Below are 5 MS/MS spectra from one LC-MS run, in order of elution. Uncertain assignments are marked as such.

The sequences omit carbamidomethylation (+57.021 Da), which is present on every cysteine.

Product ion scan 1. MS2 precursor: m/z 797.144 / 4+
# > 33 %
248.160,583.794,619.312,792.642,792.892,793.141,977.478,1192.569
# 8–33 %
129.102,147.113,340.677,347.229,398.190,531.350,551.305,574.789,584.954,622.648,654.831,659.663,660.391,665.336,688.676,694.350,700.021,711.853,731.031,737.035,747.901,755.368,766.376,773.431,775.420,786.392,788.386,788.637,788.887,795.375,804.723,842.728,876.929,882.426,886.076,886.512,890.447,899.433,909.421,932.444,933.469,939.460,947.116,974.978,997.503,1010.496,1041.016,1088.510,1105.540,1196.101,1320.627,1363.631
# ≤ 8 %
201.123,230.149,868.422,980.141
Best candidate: none found

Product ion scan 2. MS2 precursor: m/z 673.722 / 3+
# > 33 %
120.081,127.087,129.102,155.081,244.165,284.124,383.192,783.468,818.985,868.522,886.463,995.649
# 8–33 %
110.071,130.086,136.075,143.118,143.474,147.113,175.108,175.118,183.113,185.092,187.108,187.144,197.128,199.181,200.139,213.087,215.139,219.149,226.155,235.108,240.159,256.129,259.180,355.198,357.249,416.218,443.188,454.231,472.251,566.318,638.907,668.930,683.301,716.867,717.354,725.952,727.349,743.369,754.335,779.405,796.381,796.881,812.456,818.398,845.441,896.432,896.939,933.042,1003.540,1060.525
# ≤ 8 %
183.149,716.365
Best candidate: unidentified

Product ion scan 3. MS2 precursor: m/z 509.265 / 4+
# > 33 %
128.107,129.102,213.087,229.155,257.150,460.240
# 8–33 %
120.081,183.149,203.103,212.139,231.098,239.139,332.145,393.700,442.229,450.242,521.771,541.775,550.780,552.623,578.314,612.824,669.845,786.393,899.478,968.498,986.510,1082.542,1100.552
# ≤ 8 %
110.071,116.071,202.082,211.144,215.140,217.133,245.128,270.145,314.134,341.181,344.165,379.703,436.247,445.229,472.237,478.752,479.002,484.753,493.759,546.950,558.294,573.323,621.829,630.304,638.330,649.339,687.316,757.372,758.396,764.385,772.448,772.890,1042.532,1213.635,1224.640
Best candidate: no peptide assigned

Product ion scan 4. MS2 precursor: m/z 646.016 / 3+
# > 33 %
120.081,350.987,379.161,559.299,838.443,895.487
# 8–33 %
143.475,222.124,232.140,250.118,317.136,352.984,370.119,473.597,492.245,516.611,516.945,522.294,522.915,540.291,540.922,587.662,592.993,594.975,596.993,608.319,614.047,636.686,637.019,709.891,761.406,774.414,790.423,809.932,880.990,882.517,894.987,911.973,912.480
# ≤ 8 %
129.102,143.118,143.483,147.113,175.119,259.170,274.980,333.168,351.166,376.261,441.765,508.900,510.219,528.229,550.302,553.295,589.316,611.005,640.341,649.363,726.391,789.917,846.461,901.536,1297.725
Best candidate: none found

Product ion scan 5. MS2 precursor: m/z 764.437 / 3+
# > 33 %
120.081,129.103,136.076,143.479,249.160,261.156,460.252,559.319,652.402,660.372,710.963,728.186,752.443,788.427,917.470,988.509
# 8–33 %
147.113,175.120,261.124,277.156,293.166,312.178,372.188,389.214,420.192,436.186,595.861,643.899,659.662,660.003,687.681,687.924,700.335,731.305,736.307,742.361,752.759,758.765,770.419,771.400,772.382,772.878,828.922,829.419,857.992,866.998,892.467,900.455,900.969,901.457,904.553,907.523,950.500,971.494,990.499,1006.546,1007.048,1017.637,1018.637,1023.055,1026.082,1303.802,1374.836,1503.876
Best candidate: unidentified

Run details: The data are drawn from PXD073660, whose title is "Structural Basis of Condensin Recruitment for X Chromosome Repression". Organism: Caenorhabditis elegans. The study asks how the C. elegans dosage compensation condensin IDC is recruited to the X chromosomes and identifies SDC-3 as an adaptor binding the DPY-27 elbow. Purified recombinant condensin IDC subcomplexes and SDC-3 fragments were cross-linked with BS3 and analysed by cross-linking mass spectrometry to support cryo-EM structural modelling. Sample conditions: treatment: BS3 cross-linking; dose: 0.5 mM BS3; extract: in-gel trypsin digest of cross-linked bands. Protease for the digest: trypsin. Tandem mass spectra were obtained on Orbitrap Ascend.